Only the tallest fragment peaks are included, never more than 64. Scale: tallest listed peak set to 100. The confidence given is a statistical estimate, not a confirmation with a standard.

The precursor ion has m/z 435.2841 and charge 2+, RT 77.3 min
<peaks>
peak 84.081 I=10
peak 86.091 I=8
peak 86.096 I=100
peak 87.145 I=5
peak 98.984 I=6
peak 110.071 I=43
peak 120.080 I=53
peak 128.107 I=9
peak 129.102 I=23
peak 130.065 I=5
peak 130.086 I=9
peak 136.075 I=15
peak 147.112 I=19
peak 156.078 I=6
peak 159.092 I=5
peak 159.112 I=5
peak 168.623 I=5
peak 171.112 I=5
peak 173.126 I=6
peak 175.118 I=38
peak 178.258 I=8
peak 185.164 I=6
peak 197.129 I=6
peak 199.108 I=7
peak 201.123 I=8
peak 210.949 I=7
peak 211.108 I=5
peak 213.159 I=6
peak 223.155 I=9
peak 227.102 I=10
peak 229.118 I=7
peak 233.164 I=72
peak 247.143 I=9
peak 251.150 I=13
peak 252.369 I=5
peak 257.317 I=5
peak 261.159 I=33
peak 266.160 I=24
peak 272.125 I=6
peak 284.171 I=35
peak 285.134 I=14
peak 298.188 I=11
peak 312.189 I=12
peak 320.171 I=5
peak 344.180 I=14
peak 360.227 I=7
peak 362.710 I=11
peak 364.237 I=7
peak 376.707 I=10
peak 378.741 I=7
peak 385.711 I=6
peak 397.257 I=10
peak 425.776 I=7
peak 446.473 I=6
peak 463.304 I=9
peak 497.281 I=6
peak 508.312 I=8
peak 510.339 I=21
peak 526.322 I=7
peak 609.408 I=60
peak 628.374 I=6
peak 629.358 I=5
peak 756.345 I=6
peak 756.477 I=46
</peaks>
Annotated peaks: imm(K-NH3) = 84.08 | imm(L/I) = 86.10 | imm(H) = 110.07 | imm(F) = 120.08 | y1-H2O = 129.10 | y1-NH3 = 130.09 | y1 = 147.11 | int(VL-CO) = 185.16 | int(VL) = 213.16 | int(LH-CO) = 223.16 | a2 = 233.16 | int(FV) = 247.14 | int(LH) = 251.15 | b2 = 261.16 | y2-H2O = 266.16 | y2 = 284.17 | b3 = 360.23 | int(LLH) = 364.24 | y6^2 = 378.74 | y3 = 397.26 | int(VLLH) = 463.30 | y4 = 510.34 | y5 = 609.41 | y6 = 756.48
Call: IFVLLHK
Chance of being right: 99%
Alternative assignments: nothing close
Theoretical neutral mass: 868.5535 Da; Bond coverage: 6 of 6; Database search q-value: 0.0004; Order not shown by the fragments: none

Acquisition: Yeast (Saccharomyces cerevisiae) strains expressing HA-tagged Tom40 or a Tom40-18 variant were compared with a pdr5-deletion strain carrying the empty p426-ADH vector, four replicates each. The design likely probes proteins associated with the mitochondrial outer membrane translocase Tom40. Recorded for this sample: organism: Saccharomyces cerevisiae. Proteolysis was carried out with trypsin. These are HCD spectra.